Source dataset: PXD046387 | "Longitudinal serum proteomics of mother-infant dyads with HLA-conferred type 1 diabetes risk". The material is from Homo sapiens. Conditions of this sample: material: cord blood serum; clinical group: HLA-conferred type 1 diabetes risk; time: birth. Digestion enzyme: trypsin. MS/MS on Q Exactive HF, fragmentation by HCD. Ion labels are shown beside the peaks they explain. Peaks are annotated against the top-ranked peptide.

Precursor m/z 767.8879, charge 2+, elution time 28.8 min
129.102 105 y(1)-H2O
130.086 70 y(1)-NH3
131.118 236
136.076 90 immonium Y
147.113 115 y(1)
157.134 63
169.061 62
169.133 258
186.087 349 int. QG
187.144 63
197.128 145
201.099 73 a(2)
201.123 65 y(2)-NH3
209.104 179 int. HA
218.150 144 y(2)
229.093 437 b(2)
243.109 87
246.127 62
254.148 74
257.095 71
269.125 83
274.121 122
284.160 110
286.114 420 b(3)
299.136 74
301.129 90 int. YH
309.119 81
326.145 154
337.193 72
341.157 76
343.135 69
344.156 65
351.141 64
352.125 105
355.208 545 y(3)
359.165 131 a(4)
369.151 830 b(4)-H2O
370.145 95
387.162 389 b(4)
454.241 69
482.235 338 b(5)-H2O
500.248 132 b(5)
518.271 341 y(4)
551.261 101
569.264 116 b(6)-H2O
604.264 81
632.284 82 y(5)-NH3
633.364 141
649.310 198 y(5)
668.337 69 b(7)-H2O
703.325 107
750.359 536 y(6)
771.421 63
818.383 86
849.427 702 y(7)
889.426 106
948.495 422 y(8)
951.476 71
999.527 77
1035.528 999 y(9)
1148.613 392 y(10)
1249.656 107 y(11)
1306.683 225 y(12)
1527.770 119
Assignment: [Carbamyl]-GQGTLSVVTMYHAK, very likely
Modifications: carbamylation on the N-terminus
Mass error: +0.2 ppm
Explained intensity: 72%
Bonds covered: 12 of 13
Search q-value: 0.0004
From protein: Complement C3 (C3, P01024)
Residues whose order the peaks leave open: G1-Q2